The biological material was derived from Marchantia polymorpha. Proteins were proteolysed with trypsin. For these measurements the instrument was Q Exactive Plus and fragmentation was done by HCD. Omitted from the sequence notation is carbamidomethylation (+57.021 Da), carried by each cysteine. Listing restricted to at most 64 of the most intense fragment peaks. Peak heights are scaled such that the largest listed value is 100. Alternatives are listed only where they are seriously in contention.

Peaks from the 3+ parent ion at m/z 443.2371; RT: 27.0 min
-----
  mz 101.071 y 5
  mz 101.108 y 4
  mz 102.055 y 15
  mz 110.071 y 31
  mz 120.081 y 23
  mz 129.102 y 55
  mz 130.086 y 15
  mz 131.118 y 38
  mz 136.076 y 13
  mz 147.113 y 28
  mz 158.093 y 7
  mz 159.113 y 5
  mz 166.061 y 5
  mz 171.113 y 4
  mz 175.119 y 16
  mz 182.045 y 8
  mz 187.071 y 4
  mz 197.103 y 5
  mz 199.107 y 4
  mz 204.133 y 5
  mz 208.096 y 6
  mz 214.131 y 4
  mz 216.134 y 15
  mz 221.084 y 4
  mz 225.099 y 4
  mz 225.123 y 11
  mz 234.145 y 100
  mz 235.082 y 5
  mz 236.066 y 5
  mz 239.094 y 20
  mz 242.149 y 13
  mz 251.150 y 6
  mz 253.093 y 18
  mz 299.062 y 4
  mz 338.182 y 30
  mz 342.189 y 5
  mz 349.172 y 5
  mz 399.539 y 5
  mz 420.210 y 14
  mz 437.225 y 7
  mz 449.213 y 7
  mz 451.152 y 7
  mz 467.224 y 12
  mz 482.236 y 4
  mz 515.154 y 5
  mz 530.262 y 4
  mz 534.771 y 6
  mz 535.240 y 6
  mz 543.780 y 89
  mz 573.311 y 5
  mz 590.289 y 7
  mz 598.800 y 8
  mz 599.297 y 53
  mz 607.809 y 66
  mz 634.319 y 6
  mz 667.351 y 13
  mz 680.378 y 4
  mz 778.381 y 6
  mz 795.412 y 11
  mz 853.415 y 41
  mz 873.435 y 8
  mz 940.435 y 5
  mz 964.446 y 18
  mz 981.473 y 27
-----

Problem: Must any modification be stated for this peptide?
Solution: No modifications to list.

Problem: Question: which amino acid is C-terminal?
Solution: K, that is, lysine.

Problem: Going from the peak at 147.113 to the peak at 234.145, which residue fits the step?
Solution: The step is 87.032; serine (S) has residue mass 87.032 and matches it.

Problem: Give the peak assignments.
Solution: y(1) +K = 147.113, y(2) +S = 234.145, y(3) +D = 349.172, y(4) +A = 420.210, y(5) +D = 535.240, y(8) +PQL = 873.435, y(8) 2+ = 437.225, y(10) 2+ +GR = 543.780, y(11) 2+ +Q = 607.809, b(2) +LQ = 242.149, b(6) = 680.378, y(1)-H2O = 129.102, y(1)-NH3 = 130.086, y(2)-H2O = 216.134, y(10)-H2O 2+ = 534.771, y(11)-H2O 2+ = 598.800, y(11)-NH3 2+ = 599.297, b(2)-NH3 = 225.123, internal DA = 187.071, internal GR = 214.131, internal QGR = 342.189, imm(Q) = 101.071, imm(K) = 101.108

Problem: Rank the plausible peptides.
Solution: LQGRPQLDADSK - 0.99